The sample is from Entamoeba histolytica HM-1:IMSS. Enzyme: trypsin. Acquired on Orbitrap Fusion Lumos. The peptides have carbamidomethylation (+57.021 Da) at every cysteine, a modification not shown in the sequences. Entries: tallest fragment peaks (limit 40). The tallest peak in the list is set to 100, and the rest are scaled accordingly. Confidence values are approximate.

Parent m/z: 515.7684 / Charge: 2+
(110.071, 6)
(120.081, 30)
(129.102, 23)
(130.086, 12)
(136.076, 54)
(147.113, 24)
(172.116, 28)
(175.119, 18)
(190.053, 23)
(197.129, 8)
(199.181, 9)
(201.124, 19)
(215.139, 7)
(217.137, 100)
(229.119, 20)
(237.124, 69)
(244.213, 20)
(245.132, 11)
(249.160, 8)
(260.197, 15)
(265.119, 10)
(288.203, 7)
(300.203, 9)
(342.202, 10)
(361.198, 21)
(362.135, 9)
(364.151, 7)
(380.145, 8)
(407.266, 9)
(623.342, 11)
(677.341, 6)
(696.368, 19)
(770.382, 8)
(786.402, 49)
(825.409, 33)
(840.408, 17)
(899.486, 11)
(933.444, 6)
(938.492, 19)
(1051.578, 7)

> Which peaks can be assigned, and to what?
147.113,y1 +K
260.197,y2 +L
407.266,y3 +F
623.342,y5 +SE
786.402,y6 +Y
899.486,y7 +I
245.132,b2 +MI
129.102,y1-H2O
130.086,y1-NH3
217.137,a2
362.135,internal YSE-H2O
364.151,internal SEF
380.145,internal YSE
120.081,immonium F
136.076,immonium Y

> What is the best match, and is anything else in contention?
#1 MIYSEFLK	0.99
Probable second peptide in the scan: TYIDLLETEYKR (3+), giving y1 175.119, b2 265.119, y5 696.368, y6 825.409, y7 938.492, y8 1051.578